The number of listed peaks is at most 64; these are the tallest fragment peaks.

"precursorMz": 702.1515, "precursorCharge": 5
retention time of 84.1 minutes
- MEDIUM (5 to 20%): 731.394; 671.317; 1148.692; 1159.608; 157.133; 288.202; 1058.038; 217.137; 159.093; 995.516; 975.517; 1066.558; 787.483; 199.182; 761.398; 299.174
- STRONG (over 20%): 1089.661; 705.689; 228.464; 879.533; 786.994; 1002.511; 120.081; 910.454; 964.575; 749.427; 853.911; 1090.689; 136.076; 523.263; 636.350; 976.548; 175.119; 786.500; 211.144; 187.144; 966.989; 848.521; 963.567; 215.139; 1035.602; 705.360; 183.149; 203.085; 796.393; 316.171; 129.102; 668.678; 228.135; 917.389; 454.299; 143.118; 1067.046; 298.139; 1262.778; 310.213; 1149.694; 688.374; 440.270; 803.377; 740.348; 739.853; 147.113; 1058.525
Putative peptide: MALIQM[Oxidation]GSVEEAVQALIDLHNHDLGENHHLR (prob. 90%)
Theoretical neutral mass: 3505.7195 Da
Explained intensity: 23%
Bonds covered: 13 of 30
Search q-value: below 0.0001
Organism: Homo sapiens
Observed mass: 3505.721 Da
Order taken from the database: M1-A2, I4-V13, N21-D23, L24-H29
Matched peaks:
ion	m/z
y(1)	175.119
y(2)	288.202
y(8)	975.517
y(11)++	671.317
y(12)++	739.853
y(13)++	796.393
y(14)++	853.911
y(15)++	910.454
y(16)++	966.989
y(17)++	1002.511
y(17)+++	668.678
y(18)++	1066.558
b(2)	203.085
b(3)	316.171
y(18)-NH3++	1058.038
int. AVQ	299.174

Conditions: Species sampled: Homo sapiens. Conditions of this sample: strain: HEK-293T; material: nuclear extract; extract: mNeonGreen-Trap immunoprecipitation. Protein digestion was performed with trypsin. Acquired on Orbitrap Exploris 480 with HCD.